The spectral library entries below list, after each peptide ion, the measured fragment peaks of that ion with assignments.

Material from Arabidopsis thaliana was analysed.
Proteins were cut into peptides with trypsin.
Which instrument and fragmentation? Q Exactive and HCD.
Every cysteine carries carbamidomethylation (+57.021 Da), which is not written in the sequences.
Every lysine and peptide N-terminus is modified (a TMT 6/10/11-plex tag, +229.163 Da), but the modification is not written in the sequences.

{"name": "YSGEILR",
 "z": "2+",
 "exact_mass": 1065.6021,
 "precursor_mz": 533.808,
 "productMz": [101.052,156.113,158.092,173.462,175.119,175.155,188.160,199.181,230.170,271.176,274.102,288.204,365.238,376.277,384.259,387.189,393.233,401.286,480.264,489.361,518.804,524.803,537.285,579.296,587.352,638.336,665.328,666.329,674.383,751.419,778.416,779.414,837.446,864.500,891.471,892.488,894.477,895.465,908.485,909.486],
 "int": [2,5,12,2,68,2,4,2,32,14,4,4,8,4,3,2,13,18,6,2,3,6,10,2,6,16,5,100,21,15,4,60,18,3,7,25,4,3,43,97],
 "assignment": ["","","y1-NH3","","y1","","","","tag ion","y2-NH3","int SGE","y2","a1","","y3-NH3","int SGEI","b1","y3","b2","","","p-H2O^2","b3","","y5","a4","","b4","y6","a5","","b5","","","","","","","",""]}
Probability: 98%

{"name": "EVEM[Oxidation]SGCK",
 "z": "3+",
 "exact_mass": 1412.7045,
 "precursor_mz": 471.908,
 "productMz": [110.071,158.092,175.119,185.092,230.170,248.180,256.129,316.231,327.167,359.211,375.197,376.275,380.259,394.256,448.789,458.283,462.787,465.610,465.944,488.282,519.331,536.306,554.849,572.394,582.837,583.338,584.356,587.324,593.328,619.365,619.867,625.341,627.364,627.863,628.364,655.256,680.361,785.332,787.502,1007.546],
 "int": [11,9,53,16,28,100,22,11,7,8,16,37,19,15,32,16,40,8,12,19,13,19,10,9,16,18,8,29,12,11,14,16,12,40,48,7,8,9,13,12],
 "assignment": ["","","","","tag ion","","","","","b1","","y1","","","","b2","","","","","","y2","","","","","","b3","y3","","","","","","","","y4","","",""]}
Probability: 99%

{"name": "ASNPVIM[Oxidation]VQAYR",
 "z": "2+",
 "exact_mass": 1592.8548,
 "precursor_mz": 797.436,
 "productMz": [173.447,175.119,230.170,248.180,273.212,301.206,321.154,329.237,349.704,388.239,474.285,476.308,502.282,670.410,698.404,719.387,737.404,744.414,756.427,756.925,765.434,783.494,788.919,789.419,789.922,811.488,832.467,894.523,1019.562,1028.588,1092.598,1142.632,1229.660,1300.699,1371.734,1372.736,1376.766,1436.766,1437.737,1438.715],
 "int": [3,7,13,4,3,5,2,3,2,4,3,2,11,4,8,3,2,3,2,5,100,6,3,3,4,6,3,3,2,9,3,2,5,2,4,10,2,3,3,2],
 "assignment": ["","y1","tag ion","","a1","b1","y2-NH3","","","b2","a3","","b3","a5","b5","y6-CH4SO","","","","","p-CH4SO^2","a6","p-NH3^2","p-NH3^2 isotope","p-NH3^2 2nd isotope","b6","y7-CH4SO","b7-CH4SO","","y9-CH4SO","y9","y10-CH4SO","y11-CH4SO","","","","","","",""]}
Probability: 99%

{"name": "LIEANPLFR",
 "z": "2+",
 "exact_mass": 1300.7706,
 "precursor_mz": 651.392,
 "productMz": [158.092,175.119,183.149,230.170,305.160,315.259,322.186,343.254,376.276,385.733,456.338,477.323,515.297,532.321,548.360,573.283,585.381,629.336,642.885,646.371,656.418,658.372,677.405,686.367,717.405,742.469,769.464,770.461,791.448,846.446,867.515,914.475,959.530,980.594,1029.505,1072.616,1126.627,1127.642,1143.653,1144.653],
 "int": [6,40,6,59,13,23,5,39,14,5,19,18,18,13,13,22,29,8,6,6,25,7,7,25,31,9,5,100,8,24,7,6,50,16,18,21,6,13,32,80],
 "assignment": ["y1-NH3","y1","","tag ion","y2-NH3","a1","y2","b1","","","b2","","y4-NH3","y4","","","b3","y5-NH3","p-NH3^2","y5","b4","","","","y6","a5","","b5","","y7","b6","","y8","b7","","","","","",""]}
Probability: 99%

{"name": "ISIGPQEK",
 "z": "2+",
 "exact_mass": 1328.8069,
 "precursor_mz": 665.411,
 "productMz": [110.071,173.453,230.170,248.180,315.260,343.254,376.275,412.727,430.286,463.307,505.318,515.381,543.369,569.348,577.348,600.389,633.365,633.859,634.357,643.436,644.424,656.397,657.408,663.385,678.398,687.388,730.426,740.491,749.436,787.451,800.431,900.535,987.564,1031.517,1100.647,1144.607,1145.614,1171.688,1172.687,1175.696],
 "int": [16,34,100,12,24,45,51,13,38,24,11,10,16,10,21,17,12,16,17,11,12,15,19,13,28,18,24,16,28,49,12,18,43,41,12,13,14,28,58,34],
 "assignment": ["","","tag ion","","a1","b1","y1","","b2","","y2","","b3","","","b4","","","","","","","","","","","y4","","","y5","","y6","y7","","","","","","",""]}
Probability: 99%